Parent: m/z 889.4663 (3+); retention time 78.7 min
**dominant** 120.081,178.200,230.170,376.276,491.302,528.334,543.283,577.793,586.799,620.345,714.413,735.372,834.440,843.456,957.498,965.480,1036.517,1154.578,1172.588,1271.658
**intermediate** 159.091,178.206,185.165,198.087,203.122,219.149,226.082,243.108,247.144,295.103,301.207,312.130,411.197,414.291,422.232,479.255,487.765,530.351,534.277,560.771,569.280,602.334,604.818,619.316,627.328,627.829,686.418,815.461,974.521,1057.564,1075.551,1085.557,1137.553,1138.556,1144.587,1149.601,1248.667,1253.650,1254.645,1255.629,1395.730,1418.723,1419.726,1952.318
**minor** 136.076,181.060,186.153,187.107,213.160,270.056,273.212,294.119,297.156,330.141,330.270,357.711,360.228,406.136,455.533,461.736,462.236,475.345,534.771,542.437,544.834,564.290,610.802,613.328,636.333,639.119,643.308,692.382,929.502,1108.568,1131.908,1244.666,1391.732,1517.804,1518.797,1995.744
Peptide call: [TMT6plex]-ALNWENQSVFVLAMVDEDK[TMT6plex], probability 99%
Mods: a TMT 6/10/11-plex tag on the N-terminus and a TMT 6/10/11-plex tag on K19 | Chemical formula: C114[13C]8H190N26[15N]2O36S | Monoisotopic mass: 2665.3827 Da | Precursor mass error: -2.1 ppm | Explained intensity: 68% | Bonds covered: 18 of 18 | Species: Mus musculus | Observed mass: 2665.377 Da | Termini: one end was not made by the enzyme | Order taken from the database: none
Identified fragments:
- 120.081: imm. F
- 159.091: imm. W
- 185.165: int. VL-CO
- 187.107: int. SV
- 213.160: int. VL
- 219.149: int. VF-CO
- 230.170: whole tag
- 243.108: int. NQ
- 247.144: int. VF
- 273.212: a1+
- 301.207: b1+
- 312.130: int. NQS-H2O
- 330.141: int. NQS
- 360.228: int. FVL
- 376.276: y1+
- 414.291: b2+
- 462.236: int. QSVF
- 491.302: y2+
- 528.334: b3+
- 602.334: y3-H2O+
- 620.345: y3+
- 686.418: a4+
- 714.413: b4+
- 735.372: y4+
- 815.461: a5+
- 834.440: y5+
- 843.456: b5+
- 929.502: a6+
- 957.498: b6+
- 965.480: y6+
- 1036.517: y7+
- 1057.564: a7+
- 1085.557: b7+
- 1144.587: a8+
- 1149.601: y8+
- 1154.578: b8-H2O+
- 1172.588: b8+
- 1248.667: y9+
- 1253.650: b9-H2O+
- 1271.658: b9+
- 1395.730: y10+
- 1418.723: b10+
- 1419.726: b10+ 13C
- 1517.804: b11+
- 1518.797: b11+ 13C

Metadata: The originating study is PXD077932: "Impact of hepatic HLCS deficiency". Taxonomy: Mus musculus. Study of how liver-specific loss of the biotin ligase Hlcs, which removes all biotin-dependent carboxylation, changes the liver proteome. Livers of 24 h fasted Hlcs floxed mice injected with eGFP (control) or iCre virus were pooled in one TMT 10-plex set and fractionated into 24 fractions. The sample: run type: fraction series; material: liver; genotype: Hlcs floxed; time: 24 h fasted; tmt mix: eGFP-injected control and iCre-injected Hlcs liver knockout; fraction: 8. For digestion, trypsin was used. The fragmentation method was HCD, and the measurements were made on Orbitrap Fusion Lumos.